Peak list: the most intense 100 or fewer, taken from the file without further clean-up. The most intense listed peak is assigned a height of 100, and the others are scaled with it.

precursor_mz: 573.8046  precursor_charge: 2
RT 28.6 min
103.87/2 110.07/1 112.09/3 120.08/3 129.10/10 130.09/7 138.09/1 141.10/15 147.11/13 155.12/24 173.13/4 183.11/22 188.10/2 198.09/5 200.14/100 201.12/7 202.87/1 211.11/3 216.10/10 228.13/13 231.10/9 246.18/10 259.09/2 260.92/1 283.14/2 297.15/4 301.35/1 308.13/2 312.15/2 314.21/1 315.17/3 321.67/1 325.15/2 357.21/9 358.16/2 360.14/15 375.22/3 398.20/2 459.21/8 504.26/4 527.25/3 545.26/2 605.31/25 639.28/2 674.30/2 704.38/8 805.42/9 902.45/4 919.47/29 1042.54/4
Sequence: NINTVTEEVK
Estimated probability: 99%
Modified residues: none
Theoretical neutral mass: 1145.5928 Da
Precursor mass error: +1.6 ppm
Explained intensity: 79%
Bonds covered: 7 of 9
Order not shown by the fragments: N1-I2, N3-T4
Interpreted peaks: 129.10 y1-18, 130.09 y1-17, 147.11 y1, 173.13 TV-28 internal, 183.11 TV-18 internal, 188.10 NT-28 internal, 198.09 NT-18 internal, 200.14 a2, 201.12 TV internal, 211.11 b2-17, 216.10 NT internal, 228.13 b2, 231.10 TE internal, 246.18 y2, 259.09 EE internal, 297.15 NTV-18 internal, 315.17 NTV internal, 325.15 b3-17, 357.21 y3-18, 358.16 EEV internal, 360.14 TEE internal, 375.22 y3, 459.21 VTEE internal, 504.26 y4, 605.31 y5, 704.38 y6, 902.45 y8-17, 919.47 y8

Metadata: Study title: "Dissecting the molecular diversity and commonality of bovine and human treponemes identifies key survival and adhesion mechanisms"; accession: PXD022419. The digest was prepared with trypsin. Mass spectrometer: Q Exactive.